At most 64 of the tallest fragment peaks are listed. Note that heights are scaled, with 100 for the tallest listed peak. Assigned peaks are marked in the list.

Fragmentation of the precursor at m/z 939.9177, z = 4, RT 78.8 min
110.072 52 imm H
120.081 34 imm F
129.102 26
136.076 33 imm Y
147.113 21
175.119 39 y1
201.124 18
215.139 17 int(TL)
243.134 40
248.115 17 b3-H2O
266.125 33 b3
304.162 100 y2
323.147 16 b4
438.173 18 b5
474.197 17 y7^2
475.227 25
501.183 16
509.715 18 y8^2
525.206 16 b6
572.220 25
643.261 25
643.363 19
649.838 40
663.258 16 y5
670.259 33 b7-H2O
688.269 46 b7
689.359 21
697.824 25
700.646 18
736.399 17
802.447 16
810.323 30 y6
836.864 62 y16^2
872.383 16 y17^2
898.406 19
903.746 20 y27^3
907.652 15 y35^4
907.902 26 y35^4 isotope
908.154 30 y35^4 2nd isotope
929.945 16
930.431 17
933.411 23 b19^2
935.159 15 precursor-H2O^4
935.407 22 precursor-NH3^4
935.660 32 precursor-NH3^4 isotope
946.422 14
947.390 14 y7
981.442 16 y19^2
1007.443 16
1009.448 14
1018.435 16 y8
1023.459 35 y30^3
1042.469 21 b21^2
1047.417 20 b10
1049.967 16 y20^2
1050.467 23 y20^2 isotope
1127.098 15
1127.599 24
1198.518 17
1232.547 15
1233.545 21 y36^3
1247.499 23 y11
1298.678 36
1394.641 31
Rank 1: GAHGDSYPFDGPGNTLAHAFAPGTGLGGDAHFDEDER with an M+1 precursor
Confidence in the match: 90%
Formula: C163H227N47O57
Calculated mass: 3754.6309 Da
Intensity explained: 63%
Bond coverage: 20 of 36
Protein: Matrilysin (MMP7, P09237)
Species: Homo sapiens
Precursor neutral mass: 3755.642 Da (M+1 peak)

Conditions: Sample from Homo sapiens. The sample: material: bladder tissue; method: LC-MS/MS, Q Exactive HF. Proteolysis: trypsin. The peptide ions were fragmented by HCD.